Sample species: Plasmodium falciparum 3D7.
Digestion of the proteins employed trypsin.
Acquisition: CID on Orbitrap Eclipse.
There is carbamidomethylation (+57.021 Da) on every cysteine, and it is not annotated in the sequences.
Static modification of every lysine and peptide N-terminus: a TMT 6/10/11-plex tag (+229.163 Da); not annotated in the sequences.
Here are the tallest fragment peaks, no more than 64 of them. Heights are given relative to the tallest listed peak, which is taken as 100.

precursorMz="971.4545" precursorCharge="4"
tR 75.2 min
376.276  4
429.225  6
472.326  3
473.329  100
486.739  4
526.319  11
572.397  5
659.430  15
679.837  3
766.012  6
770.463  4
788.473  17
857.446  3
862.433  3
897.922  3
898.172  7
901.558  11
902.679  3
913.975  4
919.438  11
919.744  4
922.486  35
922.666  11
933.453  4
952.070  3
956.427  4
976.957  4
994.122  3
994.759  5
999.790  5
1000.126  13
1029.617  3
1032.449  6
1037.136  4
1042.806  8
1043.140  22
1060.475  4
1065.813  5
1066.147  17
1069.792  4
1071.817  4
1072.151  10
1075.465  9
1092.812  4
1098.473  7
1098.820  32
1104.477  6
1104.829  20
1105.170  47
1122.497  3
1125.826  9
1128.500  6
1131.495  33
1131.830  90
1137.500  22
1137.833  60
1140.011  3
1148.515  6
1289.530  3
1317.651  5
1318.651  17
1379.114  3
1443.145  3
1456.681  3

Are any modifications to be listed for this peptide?
Yes, namely phosphorylation on S18.

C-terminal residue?
The residue is lysine (K).

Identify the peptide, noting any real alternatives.
NRNQDDRTEHQVDDNNDS(ph)DYLQIESVPK, 95%

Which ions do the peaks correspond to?
376.276 y1+; 473.329 y2+; 572.397 y3+; 659.430 y4+; 788.473 y5+; 901.558 y6+; 1029.617 y7+; 1128.500 y26+++; 857.446 b5+; 429.225 b5++; 486.739 b6++; 679.837 b9++; 919.438 b13++; 976.957 b14++; 1148.515 b17++; 766.012 b17+++; 1289.530 b19++; 952.070 b21+++; 994.759 b22+++; 1032.449 b23+++; 1075.465 b24+++; 1104.477 b25+++; 1137.500 b26+++; 770.463 y5-H2O+; 1140.011 b17-NH3++; 472.326 a2+; 1137.833 b26+++ 13C